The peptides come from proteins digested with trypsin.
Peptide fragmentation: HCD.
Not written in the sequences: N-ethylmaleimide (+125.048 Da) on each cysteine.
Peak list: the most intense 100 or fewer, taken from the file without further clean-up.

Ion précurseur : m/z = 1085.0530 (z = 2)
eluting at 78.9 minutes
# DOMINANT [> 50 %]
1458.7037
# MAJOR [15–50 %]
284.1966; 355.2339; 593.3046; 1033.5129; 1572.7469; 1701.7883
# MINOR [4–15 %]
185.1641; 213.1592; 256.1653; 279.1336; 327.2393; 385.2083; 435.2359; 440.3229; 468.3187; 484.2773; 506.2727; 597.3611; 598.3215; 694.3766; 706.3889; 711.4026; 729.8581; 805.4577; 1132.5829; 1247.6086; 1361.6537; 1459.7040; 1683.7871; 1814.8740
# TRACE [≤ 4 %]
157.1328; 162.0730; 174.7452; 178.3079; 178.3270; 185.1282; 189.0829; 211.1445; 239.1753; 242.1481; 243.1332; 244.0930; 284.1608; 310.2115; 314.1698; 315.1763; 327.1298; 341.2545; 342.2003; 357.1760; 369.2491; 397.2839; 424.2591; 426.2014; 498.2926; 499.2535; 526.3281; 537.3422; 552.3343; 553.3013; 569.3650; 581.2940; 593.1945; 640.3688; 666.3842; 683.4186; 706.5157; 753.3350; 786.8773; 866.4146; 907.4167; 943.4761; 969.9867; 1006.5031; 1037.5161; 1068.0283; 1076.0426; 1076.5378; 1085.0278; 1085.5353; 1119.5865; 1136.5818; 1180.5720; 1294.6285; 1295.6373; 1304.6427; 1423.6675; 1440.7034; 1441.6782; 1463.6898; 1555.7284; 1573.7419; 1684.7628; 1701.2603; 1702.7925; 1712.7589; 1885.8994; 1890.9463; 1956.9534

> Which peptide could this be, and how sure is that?
- VIAAIENPNDVCVISARPY [99%]

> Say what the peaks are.
- 157.1328: int(IA-CO)
- 185.1282: int(IA)
- 185.1641: a2
- 213.1592: b2
- 243.1332: int(IE)
- 244.0930: int(EN)
- 256.1653: int(IAA)
- 279.1336: y2
- 284.1966: b3
- 314.1698: int(AIE)
- 315.1763: int(SAR)
- 327.1298: int(PND)
- 327.2393: a4
- 355.2339: b4
- 357.1760: int(IEN)
- 369.2491: int(IAAI)
- 385.2083: int(AAIE)
- 426.2014: int(PNDV)
- 435.2359: y3
- 440.3229: a5
- 468.3187: b5
- 506.2727: y4
- 569.3650: a6
- 593.3046: y5
- 597.3611: b6
- 694.3766: b7-NH3
- 706.3889: y6
- 711.4026: b7
- 729.8581: y12^2+
- 786.8773: y13^2+
- 805.4577: y7
- 1033.5129: y8
- 1076.0426: p-H2O^2+
- 1076.5378: p-H2O^2+ M+1
- 1132.5829: y9
- 1247.6086: y10
- 1361.6537: y11
- 1440.7034: y12-H2O
- 1441.6782: y12-NH3
- 1458.7037: y12
- 1459.7040: y12 M+1
- 1555.7284: y13-NH3
- 1572.7469: y13
- 1573.7419: y13 M+1
- 1683.7871: y14-H2O
- 1684.7628: y14-NH3
- 1701.7883: y14
- 1702.7925: y14 M+1
- 1814.8740: y15
- 1885.8994: y16
- 1956.9534: y17

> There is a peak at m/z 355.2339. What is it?
The peak at m/z 355.2339 is the ion b4, which here means the first 4 residues (VIAA), charge 1+.